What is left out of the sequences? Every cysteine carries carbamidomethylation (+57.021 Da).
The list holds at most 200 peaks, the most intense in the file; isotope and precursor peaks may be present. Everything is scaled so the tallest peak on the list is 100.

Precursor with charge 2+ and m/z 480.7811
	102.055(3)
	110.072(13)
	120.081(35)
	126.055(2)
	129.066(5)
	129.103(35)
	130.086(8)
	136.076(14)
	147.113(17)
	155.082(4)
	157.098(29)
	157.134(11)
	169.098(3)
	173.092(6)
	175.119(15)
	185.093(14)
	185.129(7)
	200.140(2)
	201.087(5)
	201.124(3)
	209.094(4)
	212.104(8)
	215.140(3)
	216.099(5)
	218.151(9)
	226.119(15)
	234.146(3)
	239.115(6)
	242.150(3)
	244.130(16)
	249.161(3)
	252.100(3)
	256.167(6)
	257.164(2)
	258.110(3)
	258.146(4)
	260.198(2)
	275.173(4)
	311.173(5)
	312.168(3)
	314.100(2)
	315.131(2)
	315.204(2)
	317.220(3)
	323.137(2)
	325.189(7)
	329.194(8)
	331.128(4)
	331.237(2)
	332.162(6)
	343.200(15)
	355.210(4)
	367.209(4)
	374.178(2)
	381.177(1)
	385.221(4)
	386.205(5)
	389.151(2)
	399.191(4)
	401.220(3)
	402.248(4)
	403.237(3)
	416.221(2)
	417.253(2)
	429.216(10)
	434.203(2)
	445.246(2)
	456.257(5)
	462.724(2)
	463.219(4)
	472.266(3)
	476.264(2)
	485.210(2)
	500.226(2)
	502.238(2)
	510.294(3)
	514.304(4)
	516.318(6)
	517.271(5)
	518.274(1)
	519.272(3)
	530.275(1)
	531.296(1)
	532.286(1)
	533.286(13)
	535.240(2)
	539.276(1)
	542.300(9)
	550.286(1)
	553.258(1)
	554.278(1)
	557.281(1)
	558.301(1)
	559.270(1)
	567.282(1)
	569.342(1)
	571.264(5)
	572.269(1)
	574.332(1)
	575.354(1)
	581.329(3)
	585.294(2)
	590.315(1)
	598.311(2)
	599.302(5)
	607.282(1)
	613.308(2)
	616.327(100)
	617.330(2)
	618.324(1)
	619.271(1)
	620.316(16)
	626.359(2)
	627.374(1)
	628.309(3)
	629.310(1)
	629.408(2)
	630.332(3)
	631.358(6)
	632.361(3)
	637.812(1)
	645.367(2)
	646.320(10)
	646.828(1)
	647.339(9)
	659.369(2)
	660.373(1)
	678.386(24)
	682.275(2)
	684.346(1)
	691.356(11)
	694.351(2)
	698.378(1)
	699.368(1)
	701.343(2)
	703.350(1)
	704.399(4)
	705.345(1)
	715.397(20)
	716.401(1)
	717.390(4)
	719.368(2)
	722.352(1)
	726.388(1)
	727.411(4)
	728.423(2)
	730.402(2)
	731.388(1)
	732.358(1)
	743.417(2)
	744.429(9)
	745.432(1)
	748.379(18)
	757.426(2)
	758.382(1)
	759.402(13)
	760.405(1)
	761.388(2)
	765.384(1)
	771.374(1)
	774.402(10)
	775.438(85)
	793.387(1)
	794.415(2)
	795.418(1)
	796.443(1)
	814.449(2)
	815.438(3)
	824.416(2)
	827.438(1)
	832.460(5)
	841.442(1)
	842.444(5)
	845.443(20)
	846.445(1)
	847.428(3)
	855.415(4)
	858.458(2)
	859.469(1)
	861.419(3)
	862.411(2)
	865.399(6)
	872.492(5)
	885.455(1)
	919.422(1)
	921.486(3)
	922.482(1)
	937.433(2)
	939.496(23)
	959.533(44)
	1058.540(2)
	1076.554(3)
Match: KQEMLLAK
Confidence in the match: 0.90
Chemical formula: C42H77N11O12S; Monoisotopic mass: 959.5474 Da; Error: +0.3 ppm; Backbone bonds with an ion: 6 of 7; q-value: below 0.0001; Source protein: DUF4776 domain-containing protein (g.28630, A0A1B6FYN2); Order not shown by the fragments: M4-L5
Fragment assignments: [(147.113, "y1"), (218.151, "y2"), (331.237, "y3"), (575.354, "y5"), (704.399, "y6"), (832.460, "y7"), (257.164, "b2"), (386.205, "b3"), (630.332, "b5"), (743.417, "b6"), (814.449, "b7"), (129.103, "y1-H2O"), (130.086, "y1-NH3"), (200.140, "y2-H2O"), (201.124, "y2-NH3"), (815.438, "y7-NH3"), (613.308, "b5-NH3"), (726.388, "b6-NH3"), (796.443, "b7-H2O"), (472.266, "precursor-NH3 2+"), (102.055, "E immonium")]
Probable second peptide in the scan: FNTHPDTGLTHAK, 3+, precursor 480.24. Ions: y3 355.210, y4 456.257, b4 500.226, y5 569.342, y7 727.411, y8 842.444, y9 939.496, y10 1076.554

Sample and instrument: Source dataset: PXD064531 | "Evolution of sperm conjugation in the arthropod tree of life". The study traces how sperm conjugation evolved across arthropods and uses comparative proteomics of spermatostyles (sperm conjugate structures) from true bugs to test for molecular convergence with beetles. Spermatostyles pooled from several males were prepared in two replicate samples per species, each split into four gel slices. Sample conditions: organism: Cuerna striata; material: spermatostyles (pooled from several males); extract: SDS-PAGE gel slice, in-gel tryptic digest; fraction: gel slice 2. Cleavage enzyme: trypsin. Instrument of acquisition: Orbitrap Fusion Lumos.